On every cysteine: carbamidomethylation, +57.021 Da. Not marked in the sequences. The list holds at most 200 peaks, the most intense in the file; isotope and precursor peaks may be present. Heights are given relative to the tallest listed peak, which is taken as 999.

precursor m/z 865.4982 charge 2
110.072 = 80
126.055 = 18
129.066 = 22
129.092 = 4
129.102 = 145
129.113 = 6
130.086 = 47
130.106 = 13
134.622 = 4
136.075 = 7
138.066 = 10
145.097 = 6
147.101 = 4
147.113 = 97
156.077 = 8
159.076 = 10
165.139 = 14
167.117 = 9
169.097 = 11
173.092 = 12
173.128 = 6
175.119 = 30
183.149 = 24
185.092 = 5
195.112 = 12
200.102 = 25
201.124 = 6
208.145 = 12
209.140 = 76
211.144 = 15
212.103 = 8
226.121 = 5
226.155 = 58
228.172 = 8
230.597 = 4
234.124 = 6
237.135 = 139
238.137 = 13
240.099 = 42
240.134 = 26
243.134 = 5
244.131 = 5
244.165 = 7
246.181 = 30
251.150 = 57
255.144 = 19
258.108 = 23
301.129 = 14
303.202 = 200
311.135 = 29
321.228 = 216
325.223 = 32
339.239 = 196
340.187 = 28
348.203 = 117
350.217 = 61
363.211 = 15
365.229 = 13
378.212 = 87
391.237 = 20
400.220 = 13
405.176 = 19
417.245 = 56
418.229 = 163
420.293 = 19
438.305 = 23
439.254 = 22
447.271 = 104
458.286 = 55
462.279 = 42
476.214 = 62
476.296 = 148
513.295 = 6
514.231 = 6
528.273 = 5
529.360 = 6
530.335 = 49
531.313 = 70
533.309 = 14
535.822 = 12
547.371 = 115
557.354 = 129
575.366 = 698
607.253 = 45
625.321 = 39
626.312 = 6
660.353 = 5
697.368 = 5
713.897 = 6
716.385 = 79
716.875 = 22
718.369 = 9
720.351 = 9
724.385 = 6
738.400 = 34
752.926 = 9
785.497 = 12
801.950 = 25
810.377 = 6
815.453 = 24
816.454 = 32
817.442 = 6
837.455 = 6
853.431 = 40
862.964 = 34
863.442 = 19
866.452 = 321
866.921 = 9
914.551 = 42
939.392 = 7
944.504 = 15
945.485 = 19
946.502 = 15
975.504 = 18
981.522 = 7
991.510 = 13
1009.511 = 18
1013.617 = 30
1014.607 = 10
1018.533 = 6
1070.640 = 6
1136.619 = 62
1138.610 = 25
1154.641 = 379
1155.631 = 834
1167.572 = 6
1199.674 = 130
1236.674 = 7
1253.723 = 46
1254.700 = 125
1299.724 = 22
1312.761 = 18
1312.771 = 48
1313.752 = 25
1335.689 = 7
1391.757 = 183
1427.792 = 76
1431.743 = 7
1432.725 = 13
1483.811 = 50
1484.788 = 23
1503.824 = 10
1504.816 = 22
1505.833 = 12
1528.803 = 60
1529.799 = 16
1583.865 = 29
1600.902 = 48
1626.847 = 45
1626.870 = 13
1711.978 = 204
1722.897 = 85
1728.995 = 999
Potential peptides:
1. KPIHVPIEVGEIN(+0.98)GVK (high)
Modified residues: deamidation on N13; Calculated mass: 1728.9774 Da; Precursor mass error: +2.6 ppm; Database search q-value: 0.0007; From protein: Peptidase M16C associated domain-containing protein (LOC100836872, I1IEX5); Organism: Brachypodium distachyon; Observed mass: 1728.982 Da; Order taken from the database: K1-P2, P6-I7
Peaks accounted for: 110.072 imm(H); 129.102 y1-18; 130.086 y1-17; 130.106 y1-18 M+1; 147.113 y1; 183.149 int. PI-28; 208.145 b2-18; 209.140 int. HV-28; 211.144 int. PI; 226.155 b2; 228.172 y2-18; 237.135 int. HV; 238.137 int. HV M+1; 243.134 int. IE; 246.181 y2; 251.150 int. IH; 303.202 y3; 321.228 b3-18; 339.239 b3; 340.187 int. PIE; 348.203 int. PIH; 350.217 int. IHV; 400.220 y8-17^2+; 418.229 y4; 439.254 int. VPIE; 447.271 int. PIHV; 458.286 b4-18; 476.296 b4; 531.313 y5; 535.822 b10^2+; 547.371 a5; 557.354 b5-18; 575.366 b5; 625.321 int. PIEVGE; 660.353 y6; 752.926 y14^2+; 785.497 b7; 816.454 y8; 914.551 b8; 945.485 y9; 1013.617 b9; 1070.640 b10; 1138.610 y11-17; 1155.631 y11; 1199.674 b11; 1236.674 y12-18; 1254.700 y12; 1312.761 b12; 1391.757 y13; 1427.792 b13; 1484.788 b14; 1504.816 y14; 1583.865 b15

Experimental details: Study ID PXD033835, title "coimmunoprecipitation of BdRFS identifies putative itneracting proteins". The biological material was derived from Brachypodium distachyon. Sample conditions: material: leaf; health: healthy; extract: co-immunoprecipitation eluate, in-gel trypsin digest. The peptides come from proteins digested with trypsin. Instrument = Q Exactive HF. Fragment m/z values are singly charged equivalents where a charge could be assigned, and as recorded otherwise.